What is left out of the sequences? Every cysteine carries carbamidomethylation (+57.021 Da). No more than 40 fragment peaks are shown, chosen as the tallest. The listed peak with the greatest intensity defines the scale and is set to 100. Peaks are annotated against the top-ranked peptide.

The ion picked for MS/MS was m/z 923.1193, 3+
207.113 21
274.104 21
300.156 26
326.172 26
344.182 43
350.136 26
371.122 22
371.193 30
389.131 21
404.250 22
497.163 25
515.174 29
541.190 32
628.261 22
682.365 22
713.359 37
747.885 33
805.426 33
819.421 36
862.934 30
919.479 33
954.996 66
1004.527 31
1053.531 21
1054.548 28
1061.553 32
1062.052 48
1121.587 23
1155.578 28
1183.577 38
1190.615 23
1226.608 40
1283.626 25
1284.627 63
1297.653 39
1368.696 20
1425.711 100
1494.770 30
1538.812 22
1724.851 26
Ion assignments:
ion	m/z
y4	404.250
y6	682.365
y7	819.421
y10	1155.578
y11	1226.608
y12	1297.653
y13	1368.696
y14	1425.711
y14++	713.359
y15	1538.812
y16++	805.426
y17	1724.851
y17++	862.934
y18++	919.479
y19++	954.996
y20++	1004.527
y21++	1061.553
b3	274.104
b4	389.131
b4-H2O	371.122
b6-H2O	515.174
b7-H2O	628.261
int(AID)	300.156
int(AIDA)	371.193
y21++ iso1	1062.052
Top hit: N[+0.9840]GTDGSLNVAIDAIGAAAAQHHFMGVTK
Estimated confidence: secure
Other candidates: n/a
Formula: C118H187N35O40S; Calculated mass: 2766.3395 Da; Share of listed intensity explained: 65%; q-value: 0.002; Order taken from the database: N1-T3, G5-L7, A19-H21, F23-M24, G25-K28

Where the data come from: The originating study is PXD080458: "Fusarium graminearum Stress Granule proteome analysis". Material from Fusarium graminearum was analysed. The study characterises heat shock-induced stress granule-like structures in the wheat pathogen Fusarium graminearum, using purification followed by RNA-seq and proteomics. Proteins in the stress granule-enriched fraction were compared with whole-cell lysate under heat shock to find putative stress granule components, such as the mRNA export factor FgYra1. Experimental condition: extract: stress granule-enriched fraction. The proteins were cleaved with trypsin. Data were collected on Q Exactive.